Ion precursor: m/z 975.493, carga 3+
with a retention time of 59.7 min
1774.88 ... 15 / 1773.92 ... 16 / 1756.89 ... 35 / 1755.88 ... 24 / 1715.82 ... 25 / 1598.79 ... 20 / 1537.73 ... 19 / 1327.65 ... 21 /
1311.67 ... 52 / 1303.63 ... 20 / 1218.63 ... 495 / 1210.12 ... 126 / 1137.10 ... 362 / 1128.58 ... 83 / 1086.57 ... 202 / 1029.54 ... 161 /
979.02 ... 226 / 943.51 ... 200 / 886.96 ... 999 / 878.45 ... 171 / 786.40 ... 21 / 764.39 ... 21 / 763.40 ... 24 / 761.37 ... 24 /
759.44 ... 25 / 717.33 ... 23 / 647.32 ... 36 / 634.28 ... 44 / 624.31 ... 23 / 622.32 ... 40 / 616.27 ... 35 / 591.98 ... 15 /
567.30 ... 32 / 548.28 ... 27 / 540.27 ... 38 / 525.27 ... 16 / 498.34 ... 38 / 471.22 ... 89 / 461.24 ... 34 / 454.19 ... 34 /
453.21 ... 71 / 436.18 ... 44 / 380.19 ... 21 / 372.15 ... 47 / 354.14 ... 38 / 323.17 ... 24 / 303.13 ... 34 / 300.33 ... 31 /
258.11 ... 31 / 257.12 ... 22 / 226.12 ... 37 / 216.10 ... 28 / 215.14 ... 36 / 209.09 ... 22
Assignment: GSGTSVYTNTALPPANYQGNNYRPLLR
Confidence in the match: 90%
Competing matches: none close
PTMs: none; Monoisotopic mass: 2923.4577 Da; Share of listed intensity explained: 77%; Backbone bonds with an ion: 9 of 26; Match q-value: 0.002; Source protein: 5'-3' exoribonuclease 2 (Xrn2, Q9DBR1); Residues: 825-851; Organism: Mus musculus; Precursor neutral mass: 2923.457 Da
Peak assignments:
1774.88 ... 15 (n/a) / 1773.92 ... 16 (n/a) / 1756.89 ... 35 (n/a) / 1755.88 ... 24 (n/a) / 1715.82 ... 25 (n/a) / 1598.79 ... 20 (n/a) / 1537.73 ... 19 (n/a) / 1327.65 ... 21 (n/a) /
1311.67 ... 52 (y23^2) / 1303.63 ... 20 (n/a) / 1218.63 ... 495 (y21^2) / 1210.12 ... 126 (y21-NH3^2) / 1137.10 ... 362 (y20^2) / 1128.58 ... 83 (y20-NH3^2) / 1086.57 ... 202 (y19^2) / 1029.54 ... 161 (y18^2) /
979.02 ... 226 (y17^2) / 943.51 ... 200 (y16^2) / 886.96 ... 999 (y15^2) / 878.45 ... 171 (y15-NH3^2) / 786.40 ... 21 (n/a) / 764.39 ... 21 (n/a) / 763.40 ... 24 (n/a) / 761.37 ... 24 (n/a) /
759.44 ... 25 (n/a) / 717.33 ... 23 (n/a) / 647.32 ... 36 (n/a) / 634.28 ... 44 (b7-H2O) / 624.31 ... 23 (n/a) / 622.32 ... 40 (n/a) / 616.27 ... 35 (n/a) / 591.98 ... 15 (n/a) /
567.30 ... 32 (n/a) / 548.28 ... 27 (n/a) / 540.27 ... 38 (n/a) / 525.27 ... 16 (n/a) / 498.34 ... 38 (y4) / 471.22 ... 89 (b6-H2O) / 461.24 ... 34 (n/a) / 454.19 ... 34 (n/a) /
453.21 ... 71 (n/a) / 436.18 ... 44 (n/a) / 380.19 ... 21 (int. PPAN) / 372.15 ... 47 (b5-H2O) / 354.14 ... 38 (n/a) / 323.17 ... 24 (n/a) / 303.13 ... 34 (b4) / 300.33 ... 31 (n/a) /
258.11 ... 31 (n/a) / 257.12 ... 22 (n/a) / 226.12 ... 37 (n/a) / 216.10 ... 28 (int. TN) / 215.14 ... 36 (n/a) / 209.09 ... 22 (n/a)

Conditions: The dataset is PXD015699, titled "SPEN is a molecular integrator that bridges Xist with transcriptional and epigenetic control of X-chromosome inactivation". Sample from Mus musculus. Conditions of this sample: material: nuclear extract; extract: GFP-trap immunoprecipitate. The digestion used trypsin. Recorded with HCD fragmentation (instrument: Q Exactive HF-X).